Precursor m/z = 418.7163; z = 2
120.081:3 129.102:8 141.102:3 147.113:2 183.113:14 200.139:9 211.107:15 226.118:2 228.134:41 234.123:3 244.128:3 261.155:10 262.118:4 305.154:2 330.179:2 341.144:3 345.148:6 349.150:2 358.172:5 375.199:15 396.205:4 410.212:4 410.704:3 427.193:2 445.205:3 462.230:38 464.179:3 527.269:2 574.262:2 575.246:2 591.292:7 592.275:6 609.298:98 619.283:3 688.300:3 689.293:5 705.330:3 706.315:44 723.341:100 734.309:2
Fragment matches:
  120.081 immonium F
  129.102 y1-H2O
  147.113 y1
  200.139 a2
  211.107 b2-NH3
  228.134 b2
  234.123 internal NF-CO
  244.128 y2-NH3
  261.155 y2
  262.118 internal NF
  305.154 y5^2
  349.150 internal NFS
  358.172 b3-NH3
  375.199 b3
  445.205 b4-NH3
  462.230 b4
  591.292 y5-H2O
  592.275 y5-NH3
  609.298 y5
  705.330 y6-H2O
  706.315 y6-NH3
  723.341 y6
Assignment: INFSNNK
Confidence: 99%
Monoisotopic mass: 835.4188 Da
Neutral mass: 835.418 Da
Residues whose order the peaks leave open: none

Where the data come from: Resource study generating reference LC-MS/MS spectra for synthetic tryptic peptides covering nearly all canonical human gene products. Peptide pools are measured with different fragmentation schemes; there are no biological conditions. The sample: run type: standard. Acquired with HCD fragmentation. Material: synthetic peptides.